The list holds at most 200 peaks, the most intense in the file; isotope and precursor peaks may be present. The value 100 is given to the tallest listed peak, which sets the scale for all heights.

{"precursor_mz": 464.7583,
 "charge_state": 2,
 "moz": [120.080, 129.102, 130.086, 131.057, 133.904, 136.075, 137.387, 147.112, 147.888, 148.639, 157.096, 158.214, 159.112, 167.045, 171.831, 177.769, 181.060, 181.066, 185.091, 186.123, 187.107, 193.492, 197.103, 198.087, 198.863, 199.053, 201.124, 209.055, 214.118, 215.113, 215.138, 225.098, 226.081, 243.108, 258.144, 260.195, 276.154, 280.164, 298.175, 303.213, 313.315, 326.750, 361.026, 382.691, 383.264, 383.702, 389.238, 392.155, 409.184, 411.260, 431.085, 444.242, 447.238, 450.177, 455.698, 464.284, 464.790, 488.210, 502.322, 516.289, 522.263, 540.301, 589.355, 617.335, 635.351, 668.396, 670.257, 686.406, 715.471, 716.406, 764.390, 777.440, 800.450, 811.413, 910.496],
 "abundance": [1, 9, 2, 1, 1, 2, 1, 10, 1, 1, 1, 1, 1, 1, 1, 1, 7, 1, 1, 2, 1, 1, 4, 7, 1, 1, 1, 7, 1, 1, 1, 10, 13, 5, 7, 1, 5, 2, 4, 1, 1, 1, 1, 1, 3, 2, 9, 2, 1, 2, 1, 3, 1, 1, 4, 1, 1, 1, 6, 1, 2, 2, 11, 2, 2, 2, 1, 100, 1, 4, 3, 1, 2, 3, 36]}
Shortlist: {"QNPSLLEK": "85%", "QNPSLIEK": "15%"}
Leucine and isoleucine cannot be told apart here.
Backbone bonds with an ion: 7 of 7
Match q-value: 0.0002
Precursor neutral mass: 927.502 Da
Stretches of unproven order: none
Peaks accounted for for the leading candidate: y1 (147.112), y2 (276.154), y3 (389.238), y4 (502.322), y5 (589.355), y6 (686.406), y7 (800.450), b2 (243.108), y1-18 (129.102), y1-17 (130.086), y2-18 (258.144), y6-18 (668.396), b2-18 (225.098), b2-17 (226.081), b4-18 (409.184), b5-18 (522.263), b6-18 (635.351), b7-18 (764.390), a2 (215.113), int PS-28 (157.096), int PS (185.091), int SL (201.124), int PSL-18 (280.164), int PSL (298.175), int PSLL (411.260), int PSLLE (540.301)

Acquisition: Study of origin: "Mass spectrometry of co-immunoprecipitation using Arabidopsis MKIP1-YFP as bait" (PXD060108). The analysed material came from Arabidopsis thaliana. Conditions of this sample: strain: Col-0; extract: anti-YFP co-immunoprecipitate. Digestion was done with trypsin. Mass spectrometer used: Q Exactive. Where isotope peaks gave a fragment's charge, it was converted to its singly charged m/z.